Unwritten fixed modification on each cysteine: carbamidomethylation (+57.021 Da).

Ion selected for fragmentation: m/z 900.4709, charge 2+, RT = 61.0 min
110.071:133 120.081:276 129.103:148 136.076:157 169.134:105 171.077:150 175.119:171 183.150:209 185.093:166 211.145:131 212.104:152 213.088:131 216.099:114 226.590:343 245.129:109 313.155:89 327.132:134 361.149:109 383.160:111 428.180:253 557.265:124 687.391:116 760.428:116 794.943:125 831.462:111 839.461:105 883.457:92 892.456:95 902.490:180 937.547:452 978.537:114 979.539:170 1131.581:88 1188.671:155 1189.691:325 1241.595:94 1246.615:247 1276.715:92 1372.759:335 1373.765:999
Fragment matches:
m/z 175.12: y1 +R
m/z 760.43: y8
m/z 831.46: y9 +A
m/z 978.54: y10 +F
m/z 1188.67: y12 +PI
m/z 1372.76: y14 +PS
m/z 213.09: b2 +DP
m/z 327.13: b3 +N
m/z 428.18: b4 +T
m/z 185.09: a2
m/z 216.10: AGS internal
m/z 120.08: imm. F
Peptide: DPNTPSPIFAGSTGGLLR (fairly confident)
Modified residues: none
Molecular formula: C79H126N22O26
Theoretical neutral mass: 1798.9214 Da
Mass error: +3.3 ppm
Backbone bonds with an ion: 8 of 17
Termini: one end was not made by the enzyme

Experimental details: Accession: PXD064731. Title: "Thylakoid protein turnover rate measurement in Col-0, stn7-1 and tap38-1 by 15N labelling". Sample origin: Arabidopsis thaliana. The sample: strain: Col-0; genotype: wild type; treatment: 15N metabolic labelling. The proteins had been digested by trypsin. The spectra come from Orbitrap Exploris 240, and fragmentation was by HCD.